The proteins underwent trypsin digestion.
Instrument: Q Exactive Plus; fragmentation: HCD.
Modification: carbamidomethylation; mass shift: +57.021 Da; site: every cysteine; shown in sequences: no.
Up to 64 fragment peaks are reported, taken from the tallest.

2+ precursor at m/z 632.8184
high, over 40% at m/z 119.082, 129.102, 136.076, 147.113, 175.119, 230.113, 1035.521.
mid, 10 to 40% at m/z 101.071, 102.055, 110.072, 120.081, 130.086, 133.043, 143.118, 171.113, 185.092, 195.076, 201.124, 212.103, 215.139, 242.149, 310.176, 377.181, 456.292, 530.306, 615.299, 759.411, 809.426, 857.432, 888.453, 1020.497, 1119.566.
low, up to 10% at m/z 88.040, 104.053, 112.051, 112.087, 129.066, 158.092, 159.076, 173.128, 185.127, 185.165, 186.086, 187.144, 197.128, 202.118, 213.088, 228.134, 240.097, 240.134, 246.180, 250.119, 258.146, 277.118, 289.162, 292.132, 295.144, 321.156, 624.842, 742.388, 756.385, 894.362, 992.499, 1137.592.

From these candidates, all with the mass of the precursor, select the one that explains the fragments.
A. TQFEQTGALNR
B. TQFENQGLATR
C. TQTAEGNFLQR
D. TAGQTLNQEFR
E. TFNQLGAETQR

Option A: TQFEQTGALNR. b and y ions with a match: 8 for A, 6 for B, 3 for C, 3 for D and 1 for E.

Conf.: 0.99
Annotation: y1 = 175.119, y2 = 289.162, y5 = 530.306, y7 = 759.411, y8 = 888.453, y9 = 1035.521, b2 = 230.113, b3 = 377.181, y1-NH3 = 158.092, y7-NH3 = 742.388, b2-H2O = 212.103, b2-NH3 = 213.088, a2 = 202.118, internal-GAL = 242.149, imm Q = 101.071, imm E = 102.055, imm R-NH3 = 112.087, imm F = 120.081